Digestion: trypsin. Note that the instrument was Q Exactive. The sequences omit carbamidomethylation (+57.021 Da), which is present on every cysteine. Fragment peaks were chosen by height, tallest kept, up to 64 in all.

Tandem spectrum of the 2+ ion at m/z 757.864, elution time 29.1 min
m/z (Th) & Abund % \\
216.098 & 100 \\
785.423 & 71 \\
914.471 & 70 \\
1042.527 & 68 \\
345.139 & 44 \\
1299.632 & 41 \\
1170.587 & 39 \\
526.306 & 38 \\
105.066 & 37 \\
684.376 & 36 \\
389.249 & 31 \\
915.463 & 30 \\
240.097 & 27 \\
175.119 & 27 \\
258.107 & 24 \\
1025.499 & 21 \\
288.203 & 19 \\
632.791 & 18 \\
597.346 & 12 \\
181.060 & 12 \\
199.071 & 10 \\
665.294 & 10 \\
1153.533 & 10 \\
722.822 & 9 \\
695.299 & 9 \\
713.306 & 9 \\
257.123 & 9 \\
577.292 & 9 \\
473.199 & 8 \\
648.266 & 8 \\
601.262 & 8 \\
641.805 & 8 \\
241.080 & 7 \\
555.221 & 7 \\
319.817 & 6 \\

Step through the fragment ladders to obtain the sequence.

In neutral form, the 2+ precursor at m/z 757.864 has a mass of 1513.713 Da.

Reading the y ions from the C-terminus, with water plus a proton (19.018) as the start:
y1 175.119: +156.101 = R
y2 288.203: +113.084 = L/I
y3 389.249: +101.046 = T
y4 526.306: +137.057 = H
y5 597.346: +71.040 = A
y6 684.376: +87.030 = S
y7 785.423: +101.047 = T
y8 914.471: +129.048 = E
y9 1042.527: +128.056 = Q
y10 1170.587: +128.060 = Q
y11 1299.632: +129.045 = E
Subtracting the last y ion from MH+: 215.09 = tentatively N + T, or Q + S, order unknown

b series from the N-terminal end, starting value H+ (1.007):
b2 216.098: +215.091 = tentatively N + T, or Q + S, order unknown
b3 345.139: +129.041 = E
b4 473.199: +128.060 = Q
b5 601.262: +128.063 = Q

These singly charged ions give only part of the sequence: <215.091>EQQETSAHTLR. Any L could be I.

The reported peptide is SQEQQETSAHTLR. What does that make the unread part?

SQ weighs 215.091, for the gap of 215.091.
The peptide's calculated mass is 1513.712 Da.

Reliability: near certain
Assigned peaks:
* 175.119 = y1
* 199.071 = b2-NH3
* 216.098 = b2
* 240.097 = internal-QE-H2O
* 257.123 = internal-QQ
* 258.107 = internal-QE
* 288.203 = y2
* 345.139 = b3
* 389.249 = y3
* 473.199 = b4
* 526.306 = y4
* 555.221 = b10-NH3(2+)
* 577.292 = y10-NH3(2+)
* 597.346 = y5
* 601.262 = b5
* 641.805 = y11-NH3(2+)
* 684.376 = y6
* 785.423 = y7
* 914.471 = y8
* 1025.499 = y9-NH3
* 1042.527 = y9
* 1170.587 = y10
* 1299.632 = y11